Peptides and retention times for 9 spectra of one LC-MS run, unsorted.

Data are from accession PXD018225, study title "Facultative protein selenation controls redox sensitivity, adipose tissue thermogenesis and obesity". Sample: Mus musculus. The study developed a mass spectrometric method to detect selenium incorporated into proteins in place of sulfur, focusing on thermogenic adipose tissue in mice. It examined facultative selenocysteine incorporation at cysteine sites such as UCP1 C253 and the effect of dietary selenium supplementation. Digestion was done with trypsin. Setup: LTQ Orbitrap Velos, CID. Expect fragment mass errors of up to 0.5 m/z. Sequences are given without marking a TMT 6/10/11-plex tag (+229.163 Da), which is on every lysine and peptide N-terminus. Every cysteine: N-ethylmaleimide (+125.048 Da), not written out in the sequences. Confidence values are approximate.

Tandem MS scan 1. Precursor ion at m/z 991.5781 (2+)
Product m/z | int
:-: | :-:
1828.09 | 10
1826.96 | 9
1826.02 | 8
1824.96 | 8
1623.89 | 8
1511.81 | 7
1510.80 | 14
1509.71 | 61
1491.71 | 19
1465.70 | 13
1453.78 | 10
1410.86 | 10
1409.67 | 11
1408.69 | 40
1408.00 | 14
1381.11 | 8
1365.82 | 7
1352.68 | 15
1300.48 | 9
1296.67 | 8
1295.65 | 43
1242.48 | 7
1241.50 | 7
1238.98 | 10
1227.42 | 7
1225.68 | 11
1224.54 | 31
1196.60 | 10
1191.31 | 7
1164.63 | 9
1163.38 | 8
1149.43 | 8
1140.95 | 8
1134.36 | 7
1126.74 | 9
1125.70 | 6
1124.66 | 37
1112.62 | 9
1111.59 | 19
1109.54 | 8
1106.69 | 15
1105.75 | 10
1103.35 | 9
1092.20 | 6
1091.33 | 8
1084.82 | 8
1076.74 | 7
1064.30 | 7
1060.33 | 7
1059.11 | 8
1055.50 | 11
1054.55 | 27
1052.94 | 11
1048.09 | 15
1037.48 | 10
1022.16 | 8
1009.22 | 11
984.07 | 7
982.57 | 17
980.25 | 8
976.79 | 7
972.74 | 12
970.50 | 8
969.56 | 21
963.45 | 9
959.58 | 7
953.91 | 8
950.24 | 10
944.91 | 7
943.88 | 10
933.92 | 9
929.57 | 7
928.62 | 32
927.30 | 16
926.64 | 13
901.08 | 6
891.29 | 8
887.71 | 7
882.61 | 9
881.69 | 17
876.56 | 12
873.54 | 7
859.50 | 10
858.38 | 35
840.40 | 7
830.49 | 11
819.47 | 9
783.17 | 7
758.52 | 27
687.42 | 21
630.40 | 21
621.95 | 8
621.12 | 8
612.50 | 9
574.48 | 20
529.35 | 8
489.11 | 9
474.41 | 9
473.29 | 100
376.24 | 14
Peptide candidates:
  EGLTCPVGIALTPK | confident
Fragment matches: 473.29 y2, 1509.71 b12, 1295.65 b10, 1408.69 b11, 1124.66 y9, 858.38 b5, 928.62 y7, 1224.54 b9, 758.52 y5, 1054.55 b7, 687.42 y4, 630.40 b4, 574.48 y3, 1491.71 b12-H2O, 1111.59 b8, 982.57 precursor-H2O++, 927.30 a6, 1352.68 y10, 1106.69 y9-H2O, 1510.80 b12 isotope, 376.24 y1, 830.49 a5, 1225.68 b9 isotope, 1409.67 b11 isotope, 1055.50 b7 isotope, 1453.78 y11, 859.50 b5 isotope, 1112.62 b8 isotope, 612.50 b4-H2O, 474.41 y2 isotope, 529.35 b3, 1623.89 y13, 1296.67 b10 isotope, 929.57 y7 isotope, 840.40 b5-H2O, 1125.70 y9 isotope
tR = 86.5 min

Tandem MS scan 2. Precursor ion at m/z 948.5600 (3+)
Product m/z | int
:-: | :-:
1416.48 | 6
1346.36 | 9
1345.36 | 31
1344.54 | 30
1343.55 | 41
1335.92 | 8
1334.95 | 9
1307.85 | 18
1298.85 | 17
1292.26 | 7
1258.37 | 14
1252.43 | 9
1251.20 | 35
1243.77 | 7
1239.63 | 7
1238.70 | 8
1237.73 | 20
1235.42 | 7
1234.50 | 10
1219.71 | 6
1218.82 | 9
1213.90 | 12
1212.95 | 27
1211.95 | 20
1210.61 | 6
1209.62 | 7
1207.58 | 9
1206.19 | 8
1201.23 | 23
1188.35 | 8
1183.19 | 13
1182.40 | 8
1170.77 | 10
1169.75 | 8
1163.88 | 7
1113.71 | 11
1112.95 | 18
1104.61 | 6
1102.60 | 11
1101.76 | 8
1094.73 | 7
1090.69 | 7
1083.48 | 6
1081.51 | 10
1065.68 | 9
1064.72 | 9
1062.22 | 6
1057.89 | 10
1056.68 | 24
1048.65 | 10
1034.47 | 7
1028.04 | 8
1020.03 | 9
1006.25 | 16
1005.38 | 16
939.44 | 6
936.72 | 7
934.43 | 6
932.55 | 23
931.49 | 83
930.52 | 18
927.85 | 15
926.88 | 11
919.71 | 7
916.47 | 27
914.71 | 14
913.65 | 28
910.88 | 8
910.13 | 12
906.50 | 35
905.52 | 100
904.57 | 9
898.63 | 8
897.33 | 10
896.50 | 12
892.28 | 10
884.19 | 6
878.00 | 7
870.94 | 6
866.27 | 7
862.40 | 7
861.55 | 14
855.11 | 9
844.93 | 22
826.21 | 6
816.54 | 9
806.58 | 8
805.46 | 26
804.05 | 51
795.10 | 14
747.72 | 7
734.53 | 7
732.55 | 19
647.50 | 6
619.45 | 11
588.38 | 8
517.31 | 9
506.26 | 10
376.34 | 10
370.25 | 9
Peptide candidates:
  IYIIGSFVDKNTQTGTSLAK | confident
Fragment matches: 905.52 b12++, 804.05 y11++, 1251.20 y19++, 805.46 y6, 1056.68 y16++, 1237.73 b9, 732.55 b4, 861.55 y12++, 619.45 b3, 1048.65 b15++, 376.34 y1, 506.26 b2, 1020.03 b14++, 855.11 b11++, 1028.04 y15++, 1238.70 b9 isotope, 1169.75 y18++, 806.58 y6 isotope, 1034.47 y8, 647.50 y4
tR = 81.1 min

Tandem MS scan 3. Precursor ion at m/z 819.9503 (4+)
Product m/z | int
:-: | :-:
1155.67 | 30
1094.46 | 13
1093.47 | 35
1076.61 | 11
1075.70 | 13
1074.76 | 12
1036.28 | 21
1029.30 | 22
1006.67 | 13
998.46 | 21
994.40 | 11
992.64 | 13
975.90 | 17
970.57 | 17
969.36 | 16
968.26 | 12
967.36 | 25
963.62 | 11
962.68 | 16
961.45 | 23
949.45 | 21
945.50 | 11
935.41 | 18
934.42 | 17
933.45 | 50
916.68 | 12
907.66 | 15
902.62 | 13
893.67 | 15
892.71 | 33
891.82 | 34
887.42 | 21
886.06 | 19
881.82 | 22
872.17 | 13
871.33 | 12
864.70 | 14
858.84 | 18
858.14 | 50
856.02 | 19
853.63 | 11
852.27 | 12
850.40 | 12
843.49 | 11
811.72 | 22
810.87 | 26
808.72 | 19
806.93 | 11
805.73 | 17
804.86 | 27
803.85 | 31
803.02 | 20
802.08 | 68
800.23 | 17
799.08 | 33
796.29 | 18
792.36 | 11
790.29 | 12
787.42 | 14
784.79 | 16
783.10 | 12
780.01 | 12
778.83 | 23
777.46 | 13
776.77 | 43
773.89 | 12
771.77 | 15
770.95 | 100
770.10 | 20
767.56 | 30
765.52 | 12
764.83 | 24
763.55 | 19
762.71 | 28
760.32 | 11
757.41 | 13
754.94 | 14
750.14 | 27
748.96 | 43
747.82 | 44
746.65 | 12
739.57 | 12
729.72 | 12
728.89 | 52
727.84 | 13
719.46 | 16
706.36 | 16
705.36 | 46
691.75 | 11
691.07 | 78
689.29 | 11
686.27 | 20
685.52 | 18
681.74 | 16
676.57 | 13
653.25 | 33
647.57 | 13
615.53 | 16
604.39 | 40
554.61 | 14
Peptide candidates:
  TKTEDMISQLHTNLLGSMLTCK | fairly confident
Fragment matches: 728.89 b15+++, 705.36 y3, 747.82 b16+++, 604.39 y2, 1093.47 y7, 1036.28 b14++ or y6, 949.45 y5, 706.36 y3 isotope, 1094.46 y7 isotope, 872.17 b11++
tR = 94.9 min

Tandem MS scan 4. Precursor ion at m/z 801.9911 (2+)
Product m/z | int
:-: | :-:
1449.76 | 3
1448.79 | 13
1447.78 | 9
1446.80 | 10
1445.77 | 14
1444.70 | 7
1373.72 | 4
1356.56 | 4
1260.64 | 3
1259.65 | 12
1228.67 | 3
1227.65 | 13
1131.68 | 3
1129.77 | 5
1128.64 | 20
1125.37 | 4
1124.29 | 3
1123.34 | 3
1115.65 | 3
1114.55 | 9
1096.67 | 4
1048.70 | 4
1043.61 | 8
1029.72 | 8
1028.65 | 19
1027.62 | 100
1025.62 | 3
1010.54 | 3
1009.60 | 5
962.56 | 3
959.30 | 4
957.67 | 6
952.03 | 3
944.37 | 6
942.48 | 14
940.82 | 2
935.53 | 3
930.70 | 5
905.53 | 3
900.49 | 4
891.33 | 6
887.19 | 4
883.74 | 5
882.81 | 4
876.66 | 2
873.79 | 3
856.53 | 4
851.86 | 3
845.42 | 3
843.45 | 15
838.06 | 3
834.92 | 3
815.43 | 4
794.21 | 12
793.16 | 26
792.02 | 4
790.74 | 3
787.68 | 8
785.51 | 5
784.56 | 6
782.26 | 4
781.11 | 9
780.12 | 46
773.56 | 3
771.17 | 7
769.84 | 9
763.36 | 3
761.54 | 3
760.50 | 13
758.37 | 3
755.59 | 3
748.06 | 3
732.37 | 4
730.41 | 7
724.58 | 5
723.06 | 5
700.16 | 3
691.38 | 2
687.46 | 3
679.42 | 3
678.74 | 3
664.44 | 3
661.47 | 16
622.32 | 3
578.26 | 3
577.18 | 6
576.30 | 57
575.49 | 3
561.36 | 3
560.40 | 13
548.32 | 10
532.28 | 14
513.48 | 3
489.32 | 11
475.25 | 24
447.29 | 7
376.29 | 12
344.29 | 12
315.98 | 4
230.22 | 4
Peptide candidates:
  NMTPGIVTALK | confident
Fragment matches: 1027.62 y8, 576.30 b3, 793.16 precursor-H2O++, 475.25 b2, 1128.64 y9, 1028.65 y8 isotope, 661.47 y4, 843.45 b6, 942.48 b7, 560.40 y3, 1227.65 b10, 760.50 y5, 1259.65 y10, 344.29 b1, 376.29 y1, 489.32 y2, 548.32 a3, 1114.55 b9, 1043.61 b8, 730.41 b5, 447.29 a2, 577.18 b3 isotope, 930.70 y7, 1129.77 y9 isotope, 1009.60 y8-H2O, 1096.67 b9-H2O, 856.53 y6-NH3, 815.43 a6, 1025.62 b8-H2O, 561.36 y3 isotope, 1115.65 b9 isotope, 761.54 y5 isotope, 1260.64 y10 isotope, 1228.67 b10 isotope
tR = 51.1 min

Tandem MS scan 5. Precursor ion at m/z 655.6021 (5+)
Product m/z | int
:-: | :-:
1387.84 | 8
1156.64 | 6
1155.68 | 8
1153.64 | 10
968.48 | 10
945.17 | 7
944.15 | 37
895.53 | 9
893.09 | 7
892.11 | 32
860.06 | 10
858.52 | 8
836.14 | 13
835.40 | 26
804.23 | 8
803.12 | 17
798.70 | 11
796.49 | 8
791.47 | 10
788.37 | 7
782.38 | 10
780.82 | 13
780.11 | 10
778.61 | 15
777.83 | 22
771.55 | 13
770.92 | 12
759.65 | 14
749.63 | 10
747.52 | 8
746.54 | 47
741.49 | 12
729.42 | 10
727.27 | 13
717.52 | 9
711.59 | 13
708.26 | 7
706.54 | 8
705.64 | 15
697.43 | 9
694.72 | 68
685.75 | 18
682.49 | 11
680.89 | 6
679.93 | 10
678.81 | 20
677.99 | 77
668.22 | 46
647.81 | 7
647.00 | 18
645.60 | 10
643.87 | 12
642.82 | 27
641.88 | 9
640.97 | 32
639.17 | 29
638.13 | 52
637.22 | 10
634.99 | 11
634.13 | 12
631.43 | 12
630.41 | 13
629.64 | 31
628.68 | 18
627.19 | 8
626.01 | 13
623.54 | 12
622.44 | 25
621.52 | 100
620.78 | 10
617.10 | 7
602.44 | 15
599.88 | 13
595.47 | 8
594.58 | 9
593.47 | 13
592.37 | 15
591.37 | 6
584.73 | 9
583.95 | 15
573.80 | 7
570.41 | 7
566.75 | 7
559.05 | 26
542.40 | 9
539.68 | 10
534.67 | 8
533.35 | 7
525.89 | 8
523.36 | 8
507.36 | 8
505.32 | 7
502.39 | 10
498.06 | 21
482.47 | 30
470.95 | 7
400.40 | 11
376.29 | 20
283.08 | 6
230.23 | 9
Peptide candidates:
  KLVGFISAIPANIHIYDTEKK | confident
Fragment matches: 621.52 y6++, 677.99 y7++, 694.72 b9++, 638.13 b8++, 746.54 y8++, 944.15 y12++, 640.97 b14+++, 892.11 b13++, 482.47 y4++, 835.40 b12++, 559.05 b6++, 376.29 y1, 803.12 y9++, 602.44 b7++, 682.49 b2-H2O, 400.40 b3++, 502.39 b5++, 860.06 y10++, 895.53 y11++, 1387.84 b9, 573.80 y10+++
tR = 78.8 min

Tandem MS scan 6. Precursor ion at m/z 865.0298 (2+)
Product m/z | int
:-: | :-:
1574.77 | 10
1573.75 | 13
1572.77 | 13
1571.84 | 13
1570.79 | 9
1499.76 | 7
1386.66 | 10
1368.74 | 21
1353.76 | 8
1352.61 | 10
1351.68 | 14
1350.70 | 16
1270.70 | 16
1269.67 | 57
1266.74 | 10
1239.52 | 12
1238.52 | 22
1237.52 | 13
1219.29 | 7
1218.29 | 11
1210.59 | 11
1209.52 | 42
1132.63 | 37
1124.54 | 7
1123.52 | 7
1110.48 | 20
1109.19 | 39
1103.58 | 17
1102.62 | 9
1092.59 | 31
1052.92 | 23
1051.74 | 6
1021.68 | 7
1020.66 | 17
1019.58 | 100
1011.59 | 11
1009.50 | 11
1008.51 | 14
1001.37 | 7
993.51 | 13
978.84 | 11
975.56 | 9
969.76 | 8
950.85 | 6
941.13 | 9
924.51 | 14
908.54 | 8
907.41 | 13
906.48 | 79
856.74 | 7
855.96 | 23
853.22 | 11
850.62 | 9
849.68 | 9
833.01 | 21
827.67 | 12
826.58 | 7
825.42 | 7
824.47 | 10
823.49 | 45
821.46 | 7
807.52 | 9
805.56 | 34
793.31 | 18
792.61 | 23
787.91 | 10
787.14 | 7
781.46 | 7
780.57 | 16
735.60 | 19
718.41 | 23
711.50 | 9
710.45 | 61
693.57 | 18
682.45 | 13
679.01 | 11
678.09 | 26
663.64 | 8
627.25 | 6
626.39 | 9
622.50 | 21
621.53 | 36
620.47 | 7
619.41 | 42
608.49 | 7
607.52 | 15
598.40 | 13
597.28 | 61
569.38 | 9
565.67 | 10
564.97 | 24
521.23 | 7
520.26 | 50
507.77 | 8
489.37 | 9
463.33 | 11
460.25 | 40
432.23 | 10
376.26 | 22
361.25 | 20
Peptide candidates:
  MVHILTSVVGSK | confident
Fragment matches: 1019.58 y8, 906.48 y7, 597.28 b3, 710.45 b4, 1269.67 y10, 520.26 y3, 823.49 b5, 619.41 y4, 460.25 b2, 1132.63 y9, 805.56 y6, 1092.59 b8-H2O, 718.41 y5, 855.96 precursor-H2O++, 376.26 y1, 1368.74 y11, 1110.48 b8, 361.25 b1, 1020.66 y8 isotope, 1270.70 y10 isotope, 924.51 b6, 907.41 y7 isotope, 993.51 b7-H2O, 682.45 a4, 598.40 b3 isotope, 463.33 y2, 1011.59 b7, 824.47 b5 isotope, 432.23 a2, 1266.74 b10, 711.50 b4 isotope, 569.38 a3, 521.23 y3 isotope, 620.47 y4 isotope
tR = 51.7 min

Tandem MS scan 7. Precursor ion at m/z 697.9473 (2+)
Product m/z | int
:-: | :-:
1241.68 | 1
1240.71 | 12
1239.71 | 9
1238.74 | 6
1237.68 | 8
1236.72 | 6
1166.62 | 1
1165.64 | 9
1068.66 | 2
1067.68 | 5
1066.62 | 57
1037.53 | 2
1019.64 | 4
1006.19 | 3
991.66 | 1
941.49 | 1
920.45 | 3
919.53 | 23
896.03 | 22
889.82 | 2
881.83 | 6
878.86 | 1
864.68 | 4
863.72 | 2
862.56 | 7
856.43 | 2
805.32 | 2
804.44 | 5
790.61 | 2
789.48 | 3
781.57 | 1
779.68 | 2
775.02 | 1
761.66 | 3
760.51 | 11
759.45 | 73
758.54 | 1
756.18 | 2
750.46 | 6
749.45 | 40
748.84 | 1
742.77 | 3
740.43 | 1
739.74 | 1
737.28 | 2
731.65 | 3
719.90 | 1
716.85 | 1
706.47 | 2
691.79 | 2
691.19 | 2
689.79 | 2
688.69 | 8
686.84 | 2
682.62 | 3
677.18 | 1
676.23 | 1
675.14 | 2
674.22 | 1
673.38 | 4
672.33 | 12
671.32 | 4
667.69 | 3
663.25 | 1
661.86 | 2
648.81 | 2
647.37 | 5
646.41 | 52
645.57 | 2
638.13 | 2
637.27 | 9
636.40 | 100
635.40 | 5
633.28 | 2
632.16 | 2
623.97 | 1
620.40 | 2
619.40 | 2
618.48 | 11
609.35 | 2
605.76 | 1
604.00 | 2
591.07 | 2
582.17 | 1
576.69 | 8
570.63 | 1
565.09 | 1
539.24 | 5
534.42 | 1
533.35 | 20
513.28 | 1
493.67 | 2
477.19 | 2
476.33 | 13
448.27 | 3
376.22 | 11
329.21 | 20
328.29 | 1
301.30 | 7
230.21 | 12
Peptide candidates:
  VFGILPYK | confident
Fragment matches: 636.40 y3, 759.45 b5, 1066.62 y7, 646.41 b4, 749.45 y4, 919.53 y6, 533.35 b3, 329.21 b1, 476.33 b2, 618.48 a4 or y3-H2O, 760.51 b5 isotope, 376.22 y1, 637.27 y3 isotope, 301.30 a1, 862.56 y5, 750.46 y4 isotope, 1067.68 y7 isotope, 539.24 y2, 647.37 b4 isotope, 1019.64 b7, 448.27 a2, 920.45 y6 isotope, 477.19 b2 isotope, 863.72 y5 isotope, 534.42 b3 isotope
tR = 71.9 min

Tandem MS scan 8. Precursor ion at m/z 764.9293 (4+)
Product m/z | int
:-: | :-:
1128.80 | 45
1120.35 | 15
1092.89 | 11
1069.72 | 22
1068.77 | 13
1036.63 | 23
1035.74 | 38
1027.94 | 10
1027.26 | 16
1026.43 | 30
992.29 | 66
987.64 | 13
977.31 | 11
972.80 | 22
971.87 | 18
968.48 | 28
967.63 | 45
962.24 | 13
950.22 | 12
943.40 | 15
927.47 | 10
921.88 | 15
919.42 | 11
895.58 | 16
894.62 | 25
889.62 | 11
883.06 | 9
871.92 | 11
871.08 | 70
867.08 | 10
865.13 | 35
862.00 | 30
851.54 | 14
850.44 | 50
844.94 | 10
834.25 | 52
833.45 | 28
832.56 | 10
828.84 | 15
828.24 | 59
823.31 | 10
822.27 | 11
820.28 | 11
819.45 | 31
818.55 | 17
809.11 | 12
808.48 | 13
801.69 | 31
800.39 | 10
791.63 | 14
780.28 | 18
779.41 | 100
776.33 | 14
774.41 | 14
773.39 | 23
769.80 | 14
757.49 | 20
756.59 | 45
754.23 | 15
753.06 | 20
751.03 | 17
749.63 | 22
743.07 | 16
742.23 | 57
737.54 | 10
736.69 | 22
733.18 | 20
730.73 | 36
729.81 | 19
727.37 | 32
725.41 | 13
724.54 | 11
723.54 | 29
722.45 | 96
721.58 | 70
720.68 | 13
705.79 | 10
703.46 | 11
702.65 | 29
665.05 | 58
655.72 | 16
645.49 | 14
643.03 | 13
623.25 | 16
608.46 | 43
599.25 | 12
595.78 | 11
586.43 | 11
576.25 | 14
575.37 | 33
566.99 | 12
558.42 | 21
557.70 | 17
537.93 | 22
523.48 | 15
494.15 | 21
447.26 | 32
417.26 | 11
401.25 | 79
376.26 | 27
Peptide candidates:
  KVDGQQTIIACIESHQFQAK | confident
Fragment matches: 779.41 b16+++, 722.45 y4, 401.25 b3++, 871.08 b11++ or b18+++, 721.58 b9++, 992.29 b13++, 828.24 b17+++, 665.05 b8++, 850.44 y5, 1128.80 y17++, 608.46 b7++, 1035.74 b14++, 865.13 y12++, 575.37 y3, 447.26 y2, 723.54 y4 isotope, 833.45 y5-NH3, 376.26 y1, 851.54 y5 isotope, 576.25 y3 isotope, 987.64 y6, 808.48 y11++
tR = 58.5 min

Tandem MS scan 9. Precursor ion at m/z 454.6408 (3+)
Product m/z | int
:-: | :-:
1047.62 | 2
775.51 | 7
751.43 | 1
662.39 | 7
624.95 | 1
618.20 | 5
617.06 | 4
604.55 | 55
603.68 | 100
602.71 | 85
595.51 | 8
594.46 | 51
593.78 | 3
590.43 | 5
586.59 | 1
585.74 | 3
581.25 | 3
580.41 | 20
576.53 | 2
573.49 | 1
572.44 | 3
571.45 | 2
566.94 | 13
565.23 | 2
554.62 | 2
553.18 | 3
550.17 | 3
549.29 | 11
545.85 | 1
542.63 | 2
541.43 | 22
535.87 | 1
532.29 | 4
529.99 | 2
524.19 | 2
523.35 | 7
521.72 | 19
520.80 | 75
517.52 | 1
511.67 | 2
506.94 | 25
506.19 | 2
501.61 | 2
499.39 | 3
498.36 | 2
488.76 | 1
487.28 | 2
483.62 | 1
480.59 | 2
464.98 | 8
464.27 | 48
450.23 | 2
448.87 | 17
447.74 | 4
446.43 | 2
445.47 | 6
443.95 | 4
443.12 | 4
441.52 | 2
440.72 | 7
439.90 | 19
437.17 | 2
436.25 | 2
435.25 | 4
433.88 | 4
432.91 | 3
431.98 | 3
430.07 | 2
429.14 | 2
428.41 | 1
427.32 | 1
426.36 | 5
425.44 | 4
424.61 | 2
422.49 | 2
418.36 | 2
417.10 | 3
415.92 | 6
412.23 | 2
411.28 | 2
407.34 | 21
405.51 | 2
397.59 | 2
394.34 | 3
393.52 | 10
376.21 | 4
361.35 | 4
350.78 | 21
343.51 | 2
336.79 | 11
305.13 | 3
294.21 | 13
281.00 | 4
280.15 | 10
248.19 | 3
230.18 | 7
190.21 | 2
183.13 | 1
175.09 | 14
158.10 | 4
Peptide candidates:
  KLINLFR | confident
Fragment matches: 520.80 b5++, 594.46 b6++, 464.27 b4++, 407.34 b3++, 350.78 b2++, 448.87 precursor-H2O+++, 175.09 y1, 294.21 b1++, 549.29 y4, 775.51 y6, 662.39 y5, 158.10 y1-NH3, 435.25 y3, 550.17 y4 isotope, 305.13 y2-NH3
tR = 39.5 min